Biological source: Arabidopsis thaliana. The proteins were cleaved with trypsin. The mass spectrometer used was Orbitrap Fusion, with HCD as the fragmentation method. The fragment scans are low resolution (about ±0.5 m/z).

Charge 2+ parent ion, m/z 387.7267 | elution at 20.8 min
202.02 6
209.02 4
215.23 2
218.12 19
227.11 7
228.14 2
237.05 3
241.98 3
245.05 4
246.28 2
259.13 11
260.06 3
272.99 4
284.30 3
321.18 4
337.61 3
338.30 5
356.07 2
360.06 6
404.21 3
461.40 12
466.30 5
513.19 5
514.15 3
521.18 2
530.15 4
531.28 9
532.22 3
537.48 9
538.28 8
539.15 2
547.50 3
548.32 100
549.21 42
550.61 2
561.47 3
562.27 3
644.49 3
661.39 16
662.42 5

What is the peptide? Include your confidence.
  IISGGATR [very strong]

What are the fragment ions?
227.11 b(2); 259.13 y(2)-17; 404.21 y(4); 461.40 y(5); 531.28 y(6)-17; 532.22 y(6)-17+i; 548.32 y(6); 549.21 y(6)+i; 661.39 y(7); 662.42 y(7)+i

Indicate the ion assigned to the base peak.
m/z 548.32 is due to y(6), that is, the last 6 residues (SGGATR), charge 1+.